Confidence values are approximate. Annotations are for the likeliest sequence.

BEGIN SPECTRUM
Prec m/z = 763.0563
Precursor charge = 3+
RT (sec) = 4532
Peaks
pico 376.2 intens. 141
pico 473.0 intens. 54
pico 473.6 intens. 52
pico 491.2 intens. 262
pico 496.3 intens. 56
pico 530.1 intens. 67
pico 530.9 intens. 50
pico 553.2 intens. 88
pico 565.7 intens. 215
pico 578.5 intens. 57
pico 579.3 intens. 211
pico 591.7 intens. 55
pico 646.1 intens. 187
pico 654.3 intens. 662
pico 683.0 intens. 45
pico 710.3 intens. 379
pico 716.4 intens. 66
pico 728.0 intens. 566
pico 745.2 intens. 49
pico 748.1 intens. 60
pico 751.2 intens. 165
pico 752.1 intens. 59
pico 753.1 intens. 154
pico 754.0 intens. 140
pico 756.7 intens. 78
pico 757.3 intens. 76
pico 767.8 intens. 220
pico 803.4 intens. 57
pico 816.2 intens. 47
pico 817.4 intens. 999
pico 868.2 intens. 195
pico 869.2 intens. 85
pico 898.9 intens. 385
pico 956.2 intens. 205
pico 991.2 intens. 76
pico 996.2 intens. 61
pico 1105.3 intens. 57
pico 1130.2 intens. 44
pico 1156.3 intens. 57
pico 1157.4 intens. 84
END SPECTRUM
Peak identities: 376.2 [y1] | 473.0 [y2-H2O] | 491.2 [y2] | 496.3 [b7²⁺] | 553.2 [b8²⁺] | 591.7 [y7²⁺] | 646.1 [b9²⁺] | 654.3 [y3] | 710.3 [b10²⁺] | 748.1 [b4] | 753.1 [y4] | 767.8 [b11²⁺] | 817.4 [b12²⁺] | 868.2 [y5] | 869.2 [y5 M+1] | 898.9 [b13²⁺] | 956.2 [b14²⁺] | 991.2 [b7] | 996.2 [y6] | 1105.3 [b8]
Assignment: (tmt)-HSFFSGVNWQDVYDK(tmt) 0.99
Calculated mass: 2286.1475 Da; Precursor mass error: -0.2 ppm; Bond coverage: 9 of 14; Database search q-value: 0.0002; Protein: RAC-gamma serine/threonine-protein kinase (Akt3, Q9WUA6); Residues: 402-416; Taxon: Mus musculus; Residues the ladder does not order: H1-F4, S5-V7

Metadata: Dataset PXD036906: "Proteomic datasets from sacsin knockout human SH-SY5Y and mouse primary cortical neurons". organism=Mus musculus. Digestion protease: trypsin. Fragmented by CID. Fragments were measured at unit resolution, so match them within 0.5 m/z.